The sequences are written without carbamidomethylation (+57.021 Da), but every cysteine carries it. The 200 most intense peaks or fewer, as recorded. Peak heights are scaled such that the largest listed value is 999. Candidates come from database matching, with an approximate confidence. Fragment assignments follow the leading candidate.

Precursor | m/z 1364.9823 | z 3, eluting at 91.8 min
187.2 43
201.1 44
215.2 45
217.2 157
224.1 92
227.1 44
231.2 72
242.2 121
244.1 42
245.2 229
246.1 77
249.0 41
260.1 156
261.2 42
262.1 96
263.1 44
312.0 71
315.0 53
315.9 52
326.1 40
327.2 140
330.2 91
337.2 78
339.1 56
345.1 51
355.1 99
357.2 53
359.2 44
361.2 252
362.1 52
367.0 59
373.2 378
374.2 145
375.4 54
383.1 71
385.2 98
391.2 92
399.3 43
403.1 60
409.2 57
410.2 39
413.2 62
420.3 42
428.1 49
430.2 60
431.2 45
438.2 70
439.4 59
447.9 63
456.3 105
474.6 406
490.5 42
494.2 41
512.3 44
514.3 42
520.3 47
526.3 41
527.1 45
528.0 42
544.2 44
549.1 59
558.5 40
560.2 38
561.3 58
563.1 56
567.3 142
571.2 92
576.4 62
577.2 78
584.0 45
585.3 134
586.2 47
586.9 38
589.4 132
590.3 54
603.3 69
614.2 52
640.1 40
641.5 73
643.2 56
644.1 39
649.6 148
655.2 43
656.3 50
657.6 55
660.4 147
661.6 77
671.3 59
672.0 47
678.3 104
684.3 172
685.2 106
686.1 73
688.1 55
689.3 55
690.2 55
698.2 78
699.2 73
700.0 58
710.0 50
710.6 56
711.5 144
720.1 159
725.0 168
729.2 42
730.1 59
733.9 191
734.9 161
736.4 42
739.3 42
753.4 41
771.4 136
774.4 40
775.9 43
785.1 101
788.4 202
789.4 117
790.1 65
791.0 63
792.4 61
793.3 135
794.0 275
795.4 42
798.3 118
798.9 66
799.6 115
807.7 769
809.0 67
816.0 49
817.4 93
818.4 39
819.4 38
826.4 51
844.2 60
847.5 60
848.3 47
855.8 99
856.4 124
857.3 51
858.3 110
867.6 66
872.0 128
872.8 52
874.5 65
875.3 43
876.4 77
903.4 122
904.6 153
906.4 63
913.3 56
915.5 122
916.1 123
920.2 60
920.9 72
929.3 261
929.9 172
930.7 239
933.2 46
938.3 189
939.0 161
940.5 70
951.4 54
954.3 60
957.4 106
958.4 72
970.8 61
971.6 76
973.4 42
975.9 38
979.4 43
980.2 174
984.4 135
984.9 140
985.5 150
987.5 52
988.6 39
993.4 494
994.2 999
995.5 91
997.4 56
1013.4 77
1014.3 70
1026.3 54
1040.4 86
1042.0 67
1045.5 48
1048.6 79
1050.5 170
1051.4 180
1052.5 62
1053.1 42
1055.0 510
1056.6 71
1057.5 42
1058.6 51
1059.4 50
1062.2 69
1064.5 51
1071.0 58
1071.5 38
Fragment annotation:
  260.1 y2
  361.2 y3
  362.1 y3+i
  403.1 b4
  456.3 y4-H2O
  571.2 b5-H2O
  585.3 b10²⁺
  589.4 y5
  590.3 y5+i
  660.4 y6
  733.9 b13²⁺
  788.4 y7
  789.4 y7+i
  807.7 b14²⁺
  855.8 b15²⁺
  858.3 b8-H2O
  903.4 y8
  929.3 b16²⁺
  993.4 b17²⁺
  1013.4 b9
  1050.5 y9
  1055.0 y19²⁺
Assignment: EDGTWGTEHREPAFPFQPGSITEVCITFDQADLTIK
Confidence: confident, 99%
Other contenders: none
Modified residues: only the fixed ones | Formula: C182H270N46O60S | Error: +1.0 ppm | Matched intensity: 22% | Bond coverage: 15 of 35 | Species: Mus musculus | Observed mass: 4091.925 Da | Order not shown by the fragments: E1-T4, W5-H9, E11-A13, P18-T27, D32-L33, I35-K36

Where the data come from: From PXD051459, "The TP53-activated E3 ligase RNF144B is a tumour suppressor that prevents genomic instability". The sample material stems from Mus musculus. Conditions of this sample: material: oncogene-expressing (E1A, HRas G12V) mouse embryonic fibroblasts; genotype: Rnf144b knockdown (shRNA); medium: DMEM with 10% FBS. Digestion of the proteins employed trypsin. Note that the data were acquired on Orbitrap Eclipse with HCD fragmentation. Fragment m/z values are accurate only to about 0.5.